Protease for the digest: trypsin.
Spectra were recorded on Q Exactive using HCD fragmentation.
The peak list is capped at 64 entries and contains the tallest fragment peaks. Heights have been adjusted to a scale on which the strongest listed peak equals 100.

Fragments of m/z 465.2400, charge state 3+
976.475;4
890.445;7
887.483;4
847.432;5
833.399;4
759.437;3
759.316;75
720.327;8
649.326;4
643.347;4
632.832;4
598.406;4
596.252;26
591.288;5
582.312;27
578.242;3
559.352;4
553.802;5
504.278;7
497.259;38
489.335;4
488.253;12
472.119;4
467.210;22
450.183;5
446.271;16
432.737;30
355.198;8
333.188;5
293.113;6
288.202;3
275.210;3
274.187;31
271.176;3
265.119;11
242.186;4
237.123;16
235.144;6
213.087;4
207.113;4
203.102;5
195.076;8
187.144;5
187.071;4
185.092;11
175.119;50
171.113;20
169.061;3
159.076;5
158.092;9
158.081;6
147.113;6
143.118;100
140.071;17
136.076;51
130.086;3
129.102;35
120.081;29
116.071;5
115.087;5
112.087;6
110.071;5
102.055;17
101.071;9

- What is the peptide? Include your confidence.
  {"ETGIEGFRTEVR": "high"}

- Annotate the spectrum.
  a(1) (102.055) | imm(R-NH3) (112.087) | imm(F) (120.081) | y(1)-NH3 (158.092) | y(1) (175.119) | a(2) (203.102) | b(2)-H2O (213.087) | y(2) (274.187) | y(7)++ (432.737) | y(8)-H2O++ (488.253) | y(8)++ (497.259) | y(4) (504.278) | y(9)++ (553.802) | y(10)++ (582.312) | y(11)++ (632.832) | y(5)-NH3 (643.347) | y(8)-NH3 (976.475)

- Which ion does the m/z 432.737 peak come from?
  m/z 432.737 is identified as y(7)++, representing the last 7 residues (GFRTEVR), charge 2+.

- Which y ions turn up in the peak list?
  y1, y2, y4, y7, y8, y9, y10 and y11.